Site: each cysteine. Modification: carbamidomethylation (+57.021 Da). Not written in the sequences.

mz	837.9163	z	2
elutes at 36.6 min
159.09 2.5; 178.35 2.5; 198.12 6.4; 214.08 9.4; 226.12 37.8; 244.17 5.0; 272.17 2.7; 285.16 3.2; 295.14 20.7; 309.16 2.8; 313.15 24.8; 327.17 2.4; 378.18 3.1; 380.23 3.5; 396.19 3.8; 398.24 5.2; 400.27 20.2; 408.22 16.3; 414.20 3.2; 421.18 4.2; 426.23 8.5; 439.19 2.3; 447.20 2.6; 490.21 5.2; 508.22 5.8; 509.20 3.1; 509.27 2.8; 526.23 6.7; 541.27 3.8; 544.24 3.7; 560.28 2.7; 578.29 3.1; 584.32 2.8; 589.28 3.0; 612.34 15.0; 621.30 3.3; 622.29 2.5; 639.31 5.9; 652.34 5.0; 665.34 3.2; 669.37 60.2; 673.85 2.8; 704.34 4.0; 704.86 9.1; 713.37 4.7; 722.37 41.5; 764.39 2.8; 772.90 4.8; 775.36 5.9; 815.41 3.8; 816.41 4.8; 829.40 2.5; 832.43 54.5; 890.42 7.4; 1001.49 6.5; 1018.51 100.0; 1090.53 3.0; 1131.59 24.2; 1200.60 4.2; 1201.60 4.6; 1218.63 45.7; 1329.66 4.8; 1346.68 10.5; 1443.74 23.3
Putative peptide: [Carbamyl]-STPQSIWYGPDRPK (moderate)
Peak labels: 1018.51 [y8], 669.37 [y6], 832.43 [y7], 1218.63 [y10], 722.37 [y12++], 226.12 [int. PQ], 313.15 [int. PQS], 1131.59 [y9], 1443.74 [y12], 295.14 [int. PQS-H2O], 400.27 [y3], 612.34 [y5], 1346.68 [y11], 214.08 [b2-H2O], 526.23 [b5-H2O], 1001.49 [y8-NH3], 198.12 [int. PQ-CO], 639.31 [b6-H2O], 244.17 [y2], 652.34 [y6-NH3], 772.90 [y13++], 1329.66 [y11-NH3], 713.37 [y12-H2O++], 1201.60 [y10-NH3], 815.41 [y7-NH3], 544.24 [b5], 414.20 [int. TPQS], 665.34 [y11-NH3++], 309.16 [int. TPQ-H2O], 764.39 [y13-NH3++], 673.85 [y11++], 829.40 [prec-NH3++], 159.09 [Imm-W], 327.17 [int. TPQ], 439.19 [b4-H2O]

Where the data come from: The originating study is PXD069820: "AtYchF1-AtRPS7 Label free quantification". The material is from Arabidopsis thaliana. Proteolysis was carried out with trypsin. Setup: Orbitrap Fusion Lumos, HCD.